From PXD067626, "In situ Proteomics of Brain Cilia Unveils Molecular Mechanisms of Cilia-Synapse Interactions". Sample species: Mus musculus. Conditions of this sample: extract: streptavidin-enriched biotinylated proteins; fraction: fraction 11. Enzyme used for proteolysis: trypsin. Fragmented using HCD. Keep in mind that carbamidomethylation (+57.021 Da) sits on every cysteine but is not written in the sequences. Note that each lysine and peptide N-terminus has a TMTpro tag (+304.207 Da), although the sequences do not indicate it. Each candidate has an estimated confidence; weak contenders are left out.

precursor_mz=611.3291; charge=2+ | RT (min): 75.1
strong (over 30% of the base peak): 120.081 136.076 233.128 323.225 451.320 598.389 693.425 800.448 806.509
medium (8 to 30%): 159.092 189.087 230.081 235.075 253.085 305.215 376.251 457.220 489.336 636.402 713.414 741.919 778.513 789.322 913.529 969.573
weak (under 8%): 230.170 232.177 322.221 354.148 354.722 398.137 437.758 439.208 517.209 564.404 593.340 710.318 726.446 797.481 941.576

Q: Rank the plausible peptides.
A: ALFGLYM[+15.9949]S - almost certain, 99%

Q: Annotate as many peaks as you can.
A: Imm-F = 120.081; Imm-Y = 136.076; y2-64 = 189.087; y2-18 = 235.075; y2 = 253.085; tag ion = 305.215; b1 = 376.251; y3-18 = 398.137; b2 = 489.336; b3 = 636.402; b4 = 693.425; a5 = 778.513; b5 = 806.509; a6 = 941.576; b6 = 969.573

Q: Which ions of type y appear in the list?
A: y2.